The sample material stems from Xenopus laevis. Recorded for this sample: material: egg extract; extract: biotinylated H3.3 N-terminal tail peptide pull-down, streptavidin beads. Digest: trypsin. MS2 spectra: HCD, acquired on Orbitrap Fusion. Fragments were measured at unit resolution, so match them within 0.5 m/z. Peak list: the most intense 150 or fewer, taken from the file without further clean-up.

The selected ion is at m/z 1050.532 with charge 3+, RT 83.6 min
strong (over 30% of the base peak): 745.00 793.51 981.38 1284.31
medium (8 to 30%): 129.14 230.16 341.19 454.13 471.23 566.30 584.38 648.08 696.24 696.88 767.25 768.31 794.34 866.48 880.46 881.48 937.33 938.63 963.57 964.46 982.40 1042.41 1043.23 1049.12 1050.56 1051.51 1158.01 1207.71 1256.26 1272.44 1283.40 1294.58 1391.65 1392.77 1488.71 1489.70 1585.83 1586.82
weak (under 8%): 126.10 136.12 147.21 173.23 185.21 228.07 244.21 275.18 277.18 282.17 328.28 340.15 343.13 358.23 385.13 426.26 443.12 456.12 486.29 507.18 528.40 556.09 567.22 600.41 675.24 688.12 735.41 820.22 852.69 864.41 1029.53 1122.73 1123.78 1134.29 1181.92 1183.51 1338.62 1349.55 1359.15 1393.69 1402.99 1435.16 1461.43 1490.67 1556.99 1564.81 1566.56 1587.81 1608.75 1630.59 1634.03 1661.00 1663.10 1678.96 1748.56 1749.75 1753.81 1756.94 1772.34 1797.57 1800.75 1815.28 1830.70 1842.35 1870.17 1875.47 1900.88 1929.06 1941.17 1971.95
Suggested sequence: QTGAILPPSPQMEITPPPPTFETSTQQQK (prob. 90%)
Modifications: none
Elemental formula: C139H221N35O46S
Calculated monoisotopic mass: 3148.5751 Da
Explained intensity: 37%
Cleavages seen: 12 of 28
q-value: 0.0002
Order not fixed by the main ion series: Q1-T2, G3-A4, P7-M12, E13-T15, P19-E22, T23-Q27
Peak identities: y1 (147.21), y2 (275.18), y7 (820.22), y11 (1294.58), y11++ (648.08), y12 (1391.65), y12++ (696.24), y13 (1488.71), y13++ (745.00), y14 (1585.83), y14++ (793.51), y17 (1929.06), y23++ (1283.40), b2 (230.16), b4 (358.23), b5 (471.23), b6 (584.38), b15 (1564.81), b17++ (880.46), y1-H2O (129.14), y3-H2O (385.13), b4-H2O (340.15), b5-NH3 (454.13), b6-H2O (566.30), b4-NH3 or b7++ (341.19), y13 iso1 (1489.70)